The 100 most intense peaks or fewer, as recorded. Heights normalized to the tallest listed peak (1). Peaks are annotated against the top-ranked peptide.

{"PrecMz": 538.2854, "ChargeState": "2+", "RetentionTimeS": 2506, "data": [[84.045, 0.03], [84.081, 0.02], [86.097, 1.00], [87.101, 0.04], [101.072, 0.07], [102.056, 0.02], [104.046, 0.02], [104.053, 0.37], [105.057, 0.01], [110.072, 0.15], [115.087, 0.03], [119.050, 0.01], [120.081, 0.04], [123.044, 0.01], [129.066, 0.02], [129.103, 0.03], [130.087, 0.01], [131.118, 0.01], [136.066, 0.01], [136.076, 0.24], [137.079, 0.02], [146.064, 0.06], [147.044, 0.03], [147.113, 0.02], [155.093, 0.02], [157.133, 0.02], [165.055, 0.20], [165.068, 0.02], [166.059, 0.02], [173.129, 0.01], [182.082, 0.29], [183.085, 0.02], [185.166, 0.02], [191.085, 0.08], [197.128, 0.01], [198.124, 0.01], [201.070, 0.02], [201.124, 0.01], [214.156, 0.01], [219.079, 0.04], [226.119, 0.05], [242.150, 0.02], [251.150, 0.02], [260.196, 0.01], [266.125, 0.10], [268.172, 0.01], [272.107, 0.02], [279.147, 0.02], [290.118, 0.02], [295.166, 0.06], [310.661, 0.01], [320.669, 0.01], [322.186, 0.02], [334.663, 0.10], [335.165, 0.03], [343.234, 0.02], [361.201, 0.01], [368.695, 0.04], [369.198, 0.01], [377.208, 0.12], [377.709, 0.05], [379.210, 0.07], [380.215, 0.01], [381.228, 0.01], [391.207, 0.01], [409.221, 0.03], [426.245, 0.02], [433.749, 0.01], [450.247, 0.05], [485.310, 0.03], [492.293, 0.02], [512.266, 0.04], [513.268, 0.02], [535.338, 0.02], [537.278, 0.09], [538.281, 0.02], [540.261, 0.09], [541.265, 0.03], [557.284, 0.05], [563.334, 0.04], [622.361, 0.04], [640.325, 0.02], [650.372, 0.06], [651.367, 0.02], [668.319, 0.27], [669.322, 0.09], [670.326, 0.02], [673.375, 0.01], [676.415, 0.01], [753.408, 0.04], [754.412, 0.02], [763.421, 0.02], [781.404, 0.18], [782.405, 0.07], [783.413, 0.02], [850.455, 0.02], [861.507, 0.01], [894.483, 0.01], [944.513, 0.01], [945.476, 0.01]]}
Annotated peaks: 84.05 = Imm-Q-NH3 | 86.10 = Imm-L/I | 87.10 = Imm-L/I 13C | 101.07 = Imm-Q | 104.05 = Imm-M | 105.06 = Imm-M 13C | 110.07 = Imm-H | 136.08 = Imm-Y | 137.08 = Imm-Y 13C | 182.08 = y1 | 183.09 = y1 13C | 191.09 = a2 | 201.07 = b2-H2O | 214.16 = QI-CO internal | 219.08 = b2 | 242.15 = QI internal | 251.15 = LH internal | 266.13 = HQ internal | 272.11 = b3-H2O | 290.12 = b3 | 295.17 = y2 | 322.19 = ALH internal | 334.66 = b6²⁺ | 335.17 = b6²⁺ 13C | 379.21 = LHQ internal | 380.22 = LHQ internal 13C | 391.21 = b7²⁺ | 409.22 = SALH internal | 450.25 = ALHQ internal | 492.29 = LHQI internal | 512.27 = a5 | 513.27 = a5 13C | 538.28 = precursor²⁺ | 540.26 = b5 | 541.27 = b5 13C | 640.33 = a6 | 668.32 = b6 | 669.32 = b6 13C | 670.33 = b6 13C2 | 753.41 = a7 | 754.41 = a7 13C | 781.40 = b7 | 782.41 = b7 13C | 783.41 = b7 13C2 | 894.48 = b8 | 944.51 = y8
ID: MSALHQIIY, high
Modified residues: none | Molecular formula: C49H78N12O13S | Theoretical neutral mass: 1074.5532 Da | Error: +2.8 ppm | Matched intensity: 72% | Cleavages seen: 7 of 8 | Measured neutral mass: 1074.556 Da | Termini: one end was not made by the enzyme | Order not fixed by the main ion series: L4-H5

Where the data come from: The digest was prepared with trypsin. Note that fragmentation was by HCD.